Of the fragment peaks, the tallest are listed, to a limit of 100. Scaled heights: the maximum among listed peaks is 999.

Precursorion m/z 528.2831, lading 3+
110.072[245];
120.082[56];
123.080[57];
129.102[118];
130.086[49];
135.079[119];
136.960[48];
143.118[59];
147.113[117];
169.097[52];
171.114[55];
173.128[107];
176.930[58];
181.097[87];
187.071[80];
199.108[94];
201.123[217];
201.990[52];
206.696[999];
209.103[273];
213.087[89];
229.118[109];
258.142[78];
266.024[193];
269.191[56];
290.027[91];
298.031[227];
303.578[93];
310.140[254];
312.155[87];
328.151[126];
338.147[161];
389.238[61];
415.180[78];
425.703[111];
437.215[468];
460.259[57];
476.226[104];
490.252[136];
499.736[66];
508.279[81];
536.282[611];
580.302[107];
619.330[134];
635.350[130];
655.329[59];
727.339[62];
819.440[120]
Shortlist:
1. HAEVVVETVETLEK (99%)
Mods: none
Calculated mass: 1581.8250 Da
Precursor error: +1.6 ppm
Explained intensity: 37%
Protein: TIGR00153 family protein (PFDSM3638_05130, A0A5C0XS67)
Residues: 19-32
Measured neutral mass: 1581.827 Da
Fragment matches: b5 536.28 | b4 437.22 | b2 209.10 | H immonium 110.07 | b3 338.15 | y5 619.33 | b6 635.35 | y7 819.44 | y1-H2O 129.10 | y1 147.11 | y2-H2O 258.14 | y3 389.24 | y1-NH3 130.09

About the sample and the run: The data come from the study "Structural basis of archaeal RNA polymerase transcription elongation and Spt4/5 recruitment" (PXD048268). The sample was prepared from Pyrococcus furiosus. Sample details: strain: HisOnly; material: His-tag affinity eluate from cell lysate; genotype: plasmid expressing 6xHis-tag only; treatment: pulldown bait: His-tag only (control); time: 12 hours growth; medium: half-strength SME with yeast extract, peptone, pyruvate; setting: 95 °C, anaerobic. The proteins were cleaved with trypsin. Acquisition was done on Q Exactive HF.